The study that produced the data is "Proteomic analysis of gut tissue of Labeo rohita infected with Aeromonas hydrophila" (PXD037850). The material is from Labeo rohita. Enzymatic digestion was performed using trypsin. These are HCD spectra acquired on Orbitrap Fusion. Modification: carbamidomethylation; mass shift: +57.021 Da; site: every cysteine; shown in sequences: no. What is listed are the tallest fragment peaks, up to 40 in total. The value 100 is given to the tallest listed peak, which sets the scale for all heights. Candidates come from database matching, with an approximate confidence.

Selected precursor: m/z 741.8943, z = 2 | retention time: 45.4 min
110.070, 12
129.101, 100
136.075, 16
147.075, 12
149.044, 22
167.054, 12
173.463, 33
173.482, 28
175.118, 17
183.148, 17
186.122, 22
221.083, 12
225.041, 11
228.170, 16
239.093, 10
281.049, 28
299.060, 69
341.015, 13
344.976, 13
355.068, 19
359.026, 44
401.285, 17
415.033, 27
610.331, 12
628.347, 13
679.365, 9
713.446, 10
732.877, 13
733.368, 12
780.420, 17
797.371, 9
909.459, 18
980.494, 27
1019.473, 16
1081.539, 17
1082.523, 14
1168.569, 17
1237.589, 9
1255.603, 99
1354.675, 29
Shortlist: {"KVSSTAETYDILR": "almost certain"}
Formula: C64H107N17O23; Explained intensity: 37%; Observed mass: 1481.774 Da
Fragment annotation:
1255.603,y(11)
1354.675,y(12)
980.494,y(8)
909.459,y(7)
401.285,y(3)
175.118,y(1)
780.420,y(6)
1168.569,y(10)
1081.539,y(9)
228.170,b(2)
136.075,immonium Y
732.877,p-H2O 2+
733.368,p-NH3 2+
1237.589,y(11)-H2O
679.365,y(5)